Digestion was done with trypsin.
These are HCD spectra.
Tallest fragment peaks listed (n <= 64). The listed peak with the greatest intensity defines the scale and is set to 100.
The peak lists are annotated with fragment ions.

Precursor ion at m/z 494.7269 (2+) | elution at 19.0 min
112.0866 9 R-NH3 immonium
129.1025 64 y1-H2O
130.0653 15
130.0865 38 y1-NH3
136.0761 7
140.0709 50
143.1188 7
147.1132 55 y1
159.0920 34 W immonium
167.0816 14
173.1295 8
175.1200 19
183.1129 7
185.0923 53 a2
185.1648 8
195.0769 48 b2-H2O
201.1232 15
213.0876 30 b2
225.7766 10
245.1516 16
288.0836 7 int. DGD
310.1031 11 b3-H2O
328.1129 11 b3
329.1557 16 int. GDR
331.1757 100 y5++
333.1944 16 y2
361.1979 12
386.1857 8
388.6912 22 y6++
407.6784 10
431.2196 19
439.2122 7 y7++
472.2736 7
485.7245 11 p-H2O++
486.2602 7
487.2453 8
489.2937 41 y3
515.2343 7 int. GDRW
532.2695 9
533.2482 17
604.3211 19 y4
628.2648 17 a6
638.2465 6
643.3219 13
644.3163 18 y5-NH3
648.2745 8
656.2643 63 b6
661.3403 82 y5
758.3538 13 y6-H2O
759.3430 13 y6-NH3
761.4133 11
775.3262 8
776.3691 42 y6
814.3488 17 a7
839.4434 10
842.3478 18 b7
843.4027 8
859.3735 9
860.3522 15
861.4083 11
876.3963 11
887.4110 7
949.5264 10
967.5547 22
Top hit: (-17.03)-QTDGDRWK (prob. 99%)
Modified residues: cyclisation to pyroglutamate on the N-terminus; Chemical formula: C42H61N13O15; Calculated mass: 987.4410 Da; Intensity explained: 68%; Cleavages seen: 7 of 7; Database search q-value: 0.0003; Neutral mass: 987.439 Da